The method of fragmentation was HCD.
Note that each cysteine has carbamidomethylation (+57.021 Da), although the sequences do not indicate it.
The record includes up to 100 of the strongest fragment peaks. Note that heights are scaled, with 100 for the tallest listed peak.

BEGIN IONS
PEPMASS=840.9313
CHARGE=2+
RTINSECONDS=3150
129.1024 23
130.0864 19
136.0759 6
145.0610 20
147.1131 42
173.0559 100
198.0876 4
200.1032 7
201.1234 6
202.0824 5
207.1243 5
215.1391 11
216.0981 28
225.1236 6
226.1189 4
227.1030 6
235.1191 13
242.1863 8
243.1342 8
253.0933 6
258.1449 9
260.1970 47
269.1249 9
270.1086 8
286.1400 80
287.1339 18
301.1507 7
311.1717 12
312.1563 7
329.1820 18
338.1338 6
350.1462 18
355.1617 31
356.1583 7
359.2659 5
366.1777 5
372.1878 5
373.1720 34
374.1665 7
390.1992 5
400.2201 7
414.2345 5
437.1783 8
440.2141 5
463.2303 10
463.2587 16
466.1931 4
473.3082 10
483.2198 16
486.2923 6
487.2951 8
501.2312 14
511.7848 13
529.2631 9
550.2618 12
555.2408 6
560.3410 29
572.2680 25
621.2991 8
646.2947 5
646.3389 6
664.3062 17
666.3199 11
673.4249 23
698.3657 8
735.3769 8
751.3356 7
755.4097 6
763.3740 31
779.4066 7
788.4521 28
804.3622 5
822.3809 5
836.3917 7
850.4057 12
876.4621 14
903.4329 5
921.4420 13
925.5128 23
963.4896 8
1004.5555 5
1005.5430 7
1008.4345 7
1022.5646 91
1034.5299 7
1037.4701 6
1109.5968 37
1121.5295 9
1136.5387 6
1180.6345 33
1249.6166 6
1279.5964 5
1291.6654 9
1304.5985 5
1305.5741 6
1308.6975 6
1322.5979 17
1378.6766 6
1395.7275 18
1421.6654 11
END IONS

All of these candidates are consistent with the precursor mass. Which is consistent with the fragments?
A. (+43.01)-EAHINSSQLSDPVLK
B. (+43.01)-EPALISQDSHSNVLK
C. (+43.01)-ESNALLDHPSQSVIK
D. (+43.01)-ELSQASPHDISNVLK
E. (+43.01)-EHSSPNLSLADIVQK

Candidate D, (+43.01)-ELSQASPHDISNVLK.

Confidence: 99%
Annotation: y1 at 147.1131; y2 at 260.1970; y3 at 359.2659; y4 at 473.3082; y5 at 560.3410; y6 at 673.4249; y7 at 788.4521; y8 at 925.5128; y8^2+ at 463.2587; y9 at 1022.5646; y9^2+ at 511.7848; y10 at 1109.5968; y11 at 1180.6345; y12 at 1308.6975; y13 at 1395.7275; y13^2+ at 698.3657; b1 at 173.0559; b2 at 286.1400; b3 at 373.1720; b4 at 501.2312; b5 at 572.2680; b9 at 1008.4345; b10 at 1121.5295; b12 at 1322.5979; b13 at 1421.6654; y1-H2O at 129.1024; y1-NH3 at 130.0864; y2-H2O at 242.1863; y9-H2O at 1004.5555; y9-NH3 at 1005.5430; y12-NH3 at 1291.6654; y12-NH3^2+ at 646.3389; b3-H2O at 355.1617; b4-H2O at 483.2198; b5-NH3 at 555.2408; b12-H2O at 1304.5985; b12-NH3 at 1305.5741; a1 at 145.0610; a2 at 258.1449; internal SQ-H2O at 198.0876; internal QA at 200.1032; internal LS at 201.1234; internal SN at 202.0824; internal PH-CO at 207.1243; internal SQ at 216.0981; internal PH at 235.1191; internal HD at 253.0933; internal SQA-H2O at 269.1249; internal SQA at 287.1339; internal SNV at 301.1507; internal LSQ-H2O at 311.1717; internal LSQ at 329.1820; internal PHD at 350.1462; internal HDI at 366.1777; internal SQAS at 374.1665; internal LSQA at 400.2201; internal ISNV at 414.2345; internal SPHD at 437.1783; internal PHDI at 463.2303; internal PHDIS at 550.2618; internal PHDISN at 664.3062